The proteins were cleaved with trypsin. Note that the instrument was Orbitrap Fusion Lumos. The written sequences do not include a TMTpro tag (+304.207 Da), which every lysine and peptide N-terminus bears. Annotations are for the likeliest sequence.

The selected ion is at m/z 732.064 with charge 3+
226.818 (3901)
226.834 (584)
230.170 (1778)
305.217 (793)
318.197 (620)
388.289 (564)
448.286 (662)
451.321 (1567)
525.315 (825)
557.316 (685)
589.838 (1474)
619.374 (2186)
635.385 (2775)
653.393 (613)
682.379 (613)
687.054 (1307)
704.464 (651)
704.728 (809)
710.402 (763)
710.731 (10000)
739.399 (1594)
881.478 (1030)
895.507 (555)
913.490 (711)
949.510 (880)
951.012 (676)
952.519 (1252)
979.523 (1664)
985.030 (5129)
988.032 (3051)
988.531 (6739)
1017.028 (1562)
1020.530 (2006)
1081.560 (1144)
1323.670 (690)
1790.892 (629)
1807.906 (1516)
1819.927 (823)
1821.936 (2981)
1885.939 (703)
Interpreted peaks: 451.321 [y1], 653.393 [y2], 881.478 [y5], 952.519 [y6], 1081.560 [y7], 557.316 [b4++], 635.385 [y2-H2O], 710.731 [precursor-CH4SO+++], 305.217 [cleaved tag]
Candidate: M(+15.99)NKDEAGGNW(+15.99)K
Est. probability: 0.40
Alternative assignments: other 0.60